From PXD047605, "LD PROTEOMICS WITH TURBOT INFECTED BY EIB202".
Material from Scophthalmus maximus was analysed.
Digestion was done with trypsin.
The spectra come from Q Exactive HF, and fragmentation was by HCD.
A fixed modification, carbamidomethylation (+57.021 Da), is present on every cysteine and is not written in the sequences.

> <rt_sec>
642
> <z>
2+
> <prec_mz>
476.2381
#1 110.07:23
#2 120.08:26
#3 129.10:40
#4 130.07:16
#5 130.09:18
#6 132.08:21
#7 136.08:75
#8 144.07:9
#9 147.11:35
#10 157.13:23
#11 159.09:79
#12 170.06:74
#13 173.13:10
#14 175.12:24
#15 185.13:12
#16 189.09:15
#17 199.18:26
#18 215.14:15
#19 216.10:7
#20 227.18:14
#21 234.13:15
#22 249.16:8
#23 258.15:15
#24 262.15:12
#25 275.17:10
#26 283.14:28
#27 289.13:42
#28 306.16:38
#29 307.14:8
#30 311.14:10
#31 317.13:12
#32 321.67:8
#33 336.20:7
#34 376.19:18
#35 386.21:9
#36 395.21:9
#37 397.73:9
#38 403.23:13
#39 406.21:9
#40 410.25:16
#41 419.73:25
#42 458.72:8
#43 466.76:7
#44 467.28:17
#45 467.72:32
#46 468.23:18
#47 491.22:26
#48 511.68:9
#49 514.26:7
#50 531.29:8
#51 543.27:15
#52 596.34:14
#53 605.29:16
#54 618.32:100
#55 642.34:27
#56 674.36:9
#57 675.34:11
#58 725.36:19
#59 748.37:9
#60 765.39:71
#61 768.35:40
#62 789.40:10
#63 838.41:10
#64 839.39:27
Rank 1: WFSQQQK [almost certain, 99%]
Chemical formula: C44H62N12O12
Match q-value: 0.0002
Observed mass: 950.462 Da
Fragment annotation: y5 = 618.32; immonium W = 159.09; y6 = 765.39; y1-H2O = 129.10; a2 = 306.16; y1 = 147.11; parent-NH3++ = 467.72; immonium F = 120.08; y1-NH3 = 130.09; y2-NH3 = 258.15; y3 = 403.23; y2 = 275.17; y3-NH3 = 386.21; y6-NH3 = 748.37; y4 = 531.29; y4-NH3 = 514.26